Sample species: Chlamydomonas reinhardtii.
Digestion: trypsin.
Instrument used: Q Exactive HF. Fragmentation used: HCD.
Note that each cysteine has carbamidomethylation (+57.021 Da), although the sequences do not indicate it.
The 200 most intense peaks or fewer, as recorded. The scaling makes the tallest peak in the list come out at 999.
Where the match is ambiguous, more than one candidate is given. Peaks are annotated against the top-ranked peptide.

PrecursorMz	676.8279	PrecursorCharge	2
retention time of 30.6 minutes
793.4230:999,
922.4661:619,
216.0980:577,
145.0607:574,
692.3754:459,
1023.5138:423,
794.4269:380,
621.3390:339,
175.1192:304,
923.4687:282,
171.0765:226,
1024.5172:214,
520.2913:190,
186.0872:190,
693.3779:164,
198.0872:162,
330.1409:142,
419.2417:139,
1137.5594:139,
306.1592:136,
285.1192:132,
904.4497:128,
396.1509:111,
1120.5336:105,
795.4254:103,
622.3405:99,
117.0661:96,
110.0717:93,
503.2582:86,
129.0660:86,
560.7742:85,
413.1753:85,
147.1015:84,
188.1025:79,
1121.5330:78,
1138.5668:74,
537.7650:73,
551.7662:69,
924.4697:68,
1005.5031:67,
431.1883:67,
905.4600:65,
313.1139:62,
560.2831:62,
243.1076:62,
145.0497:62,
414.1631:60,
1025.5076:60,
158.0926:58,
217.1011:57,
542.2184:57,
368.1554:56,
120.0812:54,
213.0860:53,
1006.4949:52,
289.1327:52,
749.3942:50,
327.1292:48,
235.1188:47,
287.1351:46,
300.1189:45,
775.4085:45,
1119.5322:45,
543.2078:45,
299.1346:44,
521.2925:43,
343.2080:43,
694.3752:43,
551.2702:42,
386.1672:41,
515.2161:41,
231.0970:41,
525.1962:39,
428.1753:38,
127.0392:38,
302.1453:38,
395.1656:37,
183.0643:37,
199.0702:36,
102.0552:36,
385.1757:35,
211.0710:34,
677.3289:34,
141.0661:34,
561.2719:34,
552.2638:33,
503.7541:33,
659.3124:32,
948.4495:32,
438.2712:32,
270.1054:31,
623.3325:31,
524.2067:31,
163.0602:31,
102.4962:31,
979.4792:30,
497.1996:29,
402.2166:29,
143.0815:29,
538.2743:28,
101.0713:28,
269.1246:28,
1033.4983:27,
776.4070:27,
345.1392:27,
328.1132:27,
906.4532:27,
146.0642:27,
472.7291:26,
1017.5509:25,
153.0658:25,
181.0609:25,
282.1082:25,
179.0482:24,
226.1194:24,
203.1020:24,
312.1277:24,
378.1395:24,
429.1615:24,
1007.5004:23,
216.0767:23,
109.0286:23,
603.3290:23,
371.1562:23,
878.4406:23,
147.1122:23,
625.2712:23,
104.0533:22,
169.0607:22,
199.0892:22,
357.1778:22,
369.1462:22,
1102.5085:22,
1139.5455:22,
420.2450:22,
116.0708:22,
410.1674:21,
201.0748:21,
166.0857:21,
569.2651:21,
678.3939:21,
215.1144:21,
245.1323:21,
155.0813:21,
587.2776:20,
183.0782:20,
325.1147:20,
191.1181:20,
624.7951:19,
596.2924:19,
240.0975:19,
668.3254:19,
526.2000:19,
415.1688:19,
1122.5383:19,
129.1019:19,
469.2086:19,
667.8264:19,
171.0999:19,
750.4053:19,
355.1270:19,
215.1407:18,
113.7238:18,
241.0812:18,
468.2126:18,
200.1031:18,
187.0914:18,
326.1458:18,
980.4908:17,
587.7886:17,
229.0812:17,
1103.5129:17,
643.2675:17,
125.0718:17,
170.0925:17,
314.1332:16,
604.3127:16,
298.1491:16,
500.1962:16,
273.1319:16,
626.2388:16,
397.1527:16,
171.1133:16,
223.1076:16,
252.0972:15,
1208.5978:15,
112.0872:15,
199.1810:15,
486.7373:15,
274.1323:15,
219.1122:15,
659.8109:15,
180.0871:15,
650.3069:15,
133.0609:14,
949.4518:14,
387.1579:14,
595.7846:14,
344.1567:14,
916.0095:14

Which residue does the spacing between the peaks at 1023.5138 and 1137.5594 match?
A difference of 114.0456 is observed; it matches asparagine (N), residue mass 114.0429.

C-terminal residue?
Arginine, written R.

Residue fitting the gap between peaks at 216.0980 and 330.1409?
Spacing 114.0429 -> asparagine (N), residue mass 114.0429.

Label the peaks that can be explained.
175.1192 y1 +R; 306.1592 y2 +M; 419.2417 y3 +L; 520.2913 y4 +T; 621.3390 y5 +T; 692.3754 y6 +A; 793.4230 y7 +T; 922.4661 y8 +E; 1023.5138 y9 +T; 1137.5594 y10 +N; 1208.5978 y11 +A; 145.0607 b2 +SG; 216.0980 b3 +A; 330.1409 b4 +N; 431.1883 b5 +T; 158.0926 y1-NH3; 289.1327 y2-NH3; 402.2166 y3-NH3; 603.3290 y5-H2O; 604.3127 y5-NH3; 775.4085 y7-H2O; 904.4497 y8-H2O; 1005.5031 y9-H2O; 1120.5336 y10-NH3; 560.7742 y10-NH3++; 596.2924 y11-NH3++; 624.7951 y12-NH3++; 198.0872 b3-H2O; 312.1277 b4-H2O; 313.1139 b4-NH3; 413.1753 b5-H2O; 414.1631 b5-NH3; 542.2184 b6-H2O; 543.2078 b6-NH3; 643.2675 b7-H2O; 117.0661 a2; 188.1025 a3; 302.1453 a4; 667.8264 p-H2O++; 101.0713 int. GA-CO; 129.0660 int. GA; 186.0872 int. AN; 203.1020 int. TT; 213.0860 int. TE-H2O; 215.1407 int. TL; 231.0970 int. TE; 243.1076 int. GAN; 245.1323 int. LM; 269.1246 int. ANT-H2O; 287.1351 int. ANT; 327.1292 int. NTE-H2O; 344.1567 int. GANT; 345.1392 int. NTE; 102.0552 E immonium; 104.0533 M immonium; 112.0872 R-NH3 immonium; 146.0642 b2 isotope; 187.0914 int. AN isotope; 199.0892 b3-H2O isotope; 217.1011 b3 isotope; 415.1688 b5-NH3 isotope; 420.2450 y3 isotope; 521.2925 y4 isotope; 561.2719 y10-NH3++ isotope; 622.3405 y5 isotope; 668.3254 p-H2O++ isotope; 693.3779 y6 isotope; 694.3752 y6 2nd isotope; 776.4070 y7-H2O isotope; 794.4269 y7 isotope; 795.4254 y7 2nd isotope; 905.4600 y8-H2O isotope; 923.4687 y8 isotope; 924.4697 y8 2nd isotope; 1024.5172 y9 isotope; 1121.5330 y10-NH3 isotope; 1122.5383 y10-NH3 2nd isotope; 1138.5668 y10 isotope

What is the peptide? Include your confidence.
{"SGANTETATTLMR": "secure, 99%"}